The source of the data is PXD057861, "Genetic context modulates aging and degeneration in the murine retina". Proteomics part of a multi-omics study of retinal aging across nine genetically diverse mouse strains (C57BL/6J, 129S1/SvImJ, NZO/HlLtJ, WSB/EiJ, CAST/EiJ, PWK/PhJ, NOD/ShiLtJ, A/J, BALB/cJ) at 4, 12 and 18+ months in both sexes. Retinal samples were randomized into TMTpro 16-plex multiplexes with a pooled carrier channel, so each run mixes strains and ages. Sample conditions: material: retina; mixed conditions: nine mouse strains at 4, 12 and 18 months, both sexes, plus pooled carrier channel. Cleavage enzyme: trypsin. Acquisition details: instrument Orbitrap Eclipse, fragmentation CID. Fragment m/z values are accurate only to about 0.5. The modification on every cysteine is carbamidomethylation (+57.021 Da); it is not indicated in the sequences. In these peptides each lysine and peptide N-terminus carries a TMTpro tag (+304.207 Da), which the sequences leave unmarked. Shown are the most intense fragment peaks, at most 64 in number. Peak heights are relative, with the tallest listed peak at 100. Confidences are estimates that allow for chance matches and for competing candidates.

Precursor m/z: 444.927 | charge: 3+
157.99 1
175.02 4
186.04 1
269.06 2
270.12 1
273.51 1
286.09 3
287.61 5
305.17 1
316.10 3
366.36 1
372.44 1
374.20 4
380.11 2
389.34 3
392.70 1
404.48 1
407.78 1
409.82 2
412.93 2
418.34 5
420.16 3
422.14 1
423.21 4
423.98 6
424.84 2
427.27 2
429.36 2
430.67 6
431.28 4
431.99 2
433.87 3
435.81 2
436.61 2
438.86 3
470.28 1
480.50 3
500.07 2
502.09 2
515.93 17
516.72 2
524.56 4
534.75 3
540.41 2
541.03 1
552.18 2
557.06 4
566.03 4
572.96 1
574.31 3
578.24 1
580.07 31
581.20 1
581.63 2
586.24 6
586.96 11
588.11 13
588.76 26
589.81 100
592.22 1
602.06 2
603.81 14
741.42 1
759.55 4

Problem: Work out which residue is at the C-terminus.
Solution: Arginine [R].

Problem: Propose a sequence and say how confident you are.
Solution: LRGQEAAQR
Confidence in the match: highly likely

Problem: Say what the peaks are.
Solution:
| m/z | ion |
|---|---|
| 374.20 | y3 |
| 418.34 | b1 |
| 480.50 | b6 2+ |
| 515.93 | b7 2+ |
| 574.31 | y5 |
| 580.07 | b8 2+ |
| 759.55 | b4 |

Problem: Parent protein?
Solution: Nuclear mitotic apparatus protein 1 (Numa1, E9Q7G0), residues 1056 to 1064.

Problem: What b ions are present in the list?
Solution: b1, b4, b6, b7 and b8.